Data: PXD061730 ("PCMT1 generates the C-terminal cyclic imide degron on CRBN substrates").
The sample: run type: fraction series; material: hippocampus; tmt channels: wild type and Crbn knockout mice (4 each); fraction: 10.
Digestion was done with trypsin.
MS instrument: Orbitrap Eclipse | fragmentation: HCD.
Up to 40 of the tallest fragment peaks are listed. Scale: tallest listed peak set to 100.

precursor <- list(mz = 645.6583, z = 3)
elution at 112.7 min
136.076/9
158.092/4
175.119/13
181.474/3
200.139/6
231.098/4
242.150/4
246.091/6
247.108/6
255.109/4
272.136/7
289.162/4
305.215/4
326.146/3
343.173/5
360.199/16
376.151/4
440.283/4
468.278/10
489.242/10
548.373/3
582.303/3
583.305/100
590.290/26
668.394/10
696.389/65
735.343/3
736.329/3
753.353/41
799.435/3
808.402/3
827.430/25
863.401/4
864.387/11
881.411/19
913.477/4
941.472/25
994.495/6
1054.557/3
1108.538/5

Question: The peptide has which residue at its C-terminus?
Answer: R = arginine.

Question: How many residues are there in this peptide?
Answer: It contains 13 residues.

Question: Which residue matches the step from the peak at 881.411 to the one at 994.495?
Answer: The interval measures 113.084 and matches leucine or isoleucine (L/I), residue mass 113.084.

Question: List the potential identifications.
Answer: [TMTpro]-YDIMNLQYTEANR
Estimated confidence: near certain
Other candidates: n/a

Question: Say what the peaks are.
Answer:
136.076	immonium Y
158.092	y1-NH3
175.119	y1
231.098	TE internal
242.150	LQ internal
246.091	MN internal
272.136	y2-NH3
289.162	y2
305.215	intact tag
343.173	y3-NH3
360.199	y3
440.283	a1
468.278	b1
489.242	y4
583.305	b2
590.290	y5
668.394	a3
696.389	b3
735.343	y6-H2O
736.329	y6-NH3
753.353	y6
799.435	a4
827.430	b4
863.401	y7-H2O
864.387	y7-NH3
881.411	y7
913.477	a5
941.472	b5
994.495	y8
1054.557	b6
1108.538	y9

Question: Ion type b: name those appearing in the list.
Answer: b1, b2, b3, b4, b5 and b6.

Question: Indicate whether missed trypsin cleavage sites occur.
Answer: Missed cleavages: none.

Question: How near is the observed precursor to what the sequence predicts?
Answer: We calculate m/z 645.6582, so the error is +0.1 ppm.